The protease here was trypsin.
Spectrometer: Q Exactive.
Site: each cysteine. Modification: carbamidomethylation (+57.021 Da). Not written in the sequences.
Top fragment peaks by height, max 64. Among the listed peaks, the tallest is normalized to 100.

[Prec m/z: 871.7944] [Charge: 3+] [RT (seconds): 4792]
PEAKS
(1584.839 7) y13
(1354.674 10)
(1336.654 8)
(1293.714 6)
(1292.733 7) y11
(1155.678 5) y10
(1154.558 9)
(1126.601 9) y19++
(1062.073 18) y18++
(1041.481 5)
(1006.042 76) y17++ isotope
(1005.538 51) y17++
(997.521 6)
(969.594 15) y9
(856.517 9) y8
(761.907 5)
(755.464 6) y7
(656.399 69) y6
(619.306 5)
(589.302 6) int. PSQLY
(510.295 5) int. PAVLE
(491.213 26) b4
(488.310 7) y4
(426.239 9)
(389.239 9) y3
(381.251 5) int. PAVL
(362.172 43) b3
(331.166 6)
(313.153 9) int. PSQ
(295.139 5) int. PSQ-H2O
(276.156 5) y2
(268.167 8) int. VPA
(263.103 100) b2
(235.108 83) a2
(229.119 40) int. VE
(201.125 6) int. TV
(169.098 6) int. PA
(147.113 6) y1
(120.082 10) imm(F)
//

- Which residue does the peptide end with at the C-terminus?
  Lysine, symbol K.

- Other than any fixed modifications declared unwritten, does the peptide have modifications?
  No, there is none to report.

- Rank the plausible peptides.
  DFVELPSQLYEHWLTVPAVLEK
Confidence in the match: 0.99
Could also be: none in contention